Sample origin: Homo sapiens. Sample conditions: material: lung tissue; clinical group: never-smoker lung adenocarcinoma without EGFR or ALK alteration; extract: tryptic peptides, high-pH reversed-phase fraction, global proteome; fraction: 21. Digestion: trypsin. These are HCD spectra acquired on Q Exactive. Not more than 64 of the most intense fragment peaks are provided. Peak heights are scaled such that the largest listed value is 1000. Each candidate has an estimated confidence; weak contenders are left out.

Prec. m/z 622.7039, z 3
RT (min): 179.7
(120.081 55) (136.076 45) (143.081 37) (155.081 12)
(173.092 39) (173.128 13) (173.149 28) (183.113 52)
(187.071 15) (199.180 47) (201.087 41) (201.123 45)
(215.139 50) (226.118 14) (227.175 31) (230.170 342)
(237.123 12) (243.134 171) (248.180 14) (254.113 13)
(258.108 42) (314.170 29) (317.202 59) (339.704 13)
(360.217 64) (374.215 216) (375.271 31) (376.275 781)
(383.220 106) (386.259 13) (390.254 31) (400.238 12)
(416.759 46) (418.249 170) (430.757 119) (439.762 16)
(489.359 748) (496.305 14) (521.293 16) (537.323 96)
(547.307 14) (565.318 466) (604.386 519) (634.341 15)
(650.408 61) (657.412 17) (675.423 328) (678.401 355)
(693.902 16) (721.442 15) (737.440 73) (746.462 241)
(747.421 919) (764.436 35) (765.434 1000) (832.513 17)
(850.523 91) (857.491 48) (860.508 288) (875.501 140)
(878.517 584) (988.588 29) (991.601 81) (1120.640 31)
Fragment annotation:
immonium F	120.081
int AA	143.081
int EA-CO	173.092
int LS-CO	173.128
int LS-H2O	183.113
int AD	187.071
int LL-CO	199.180
int EA	201.087
int LS	201.123
int LE-CO	215.139
int LL	227.175
tag ion	230.170
int LE	243.134
int AAD	258.108
int LEA	314.170
b1	317.202
y1	376.275
a2	390.254
b2-H2O	400.238
b2	418.249
y2	489.359
a3	537.323
b3-H2O	547.307
b3	565.318
y3	604.386
a4	650.408
y4-H2O	657.412
y4	675.423
b4	678.401
a5	737.440
y5	746.462
b5-H2O	747.421
b5	765.434
a6	850.523
y6-H2O	857.491
b6-H2O	860.508
y6	875.501
b6	878.517
y7	988.588
b7	991.601
b8	1120.640
Best match: [+229.1629]-STFLSLLEAADLK[+229.1629]
Probability correct: 99%
Modifications: a TMT 6/10/11-plex tag on the N-terminus and a TMT 6/10/11-plex tag on K13
Theoretical neutral mass: 1865.0916 Da
Explained intensity: 90%
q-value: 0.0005
Protein match: Periostin (POSTN, Q15063)
Organism: Homo sapiens
Peptide ends: one end was not made by the enzyme
Stretches of unproven order: none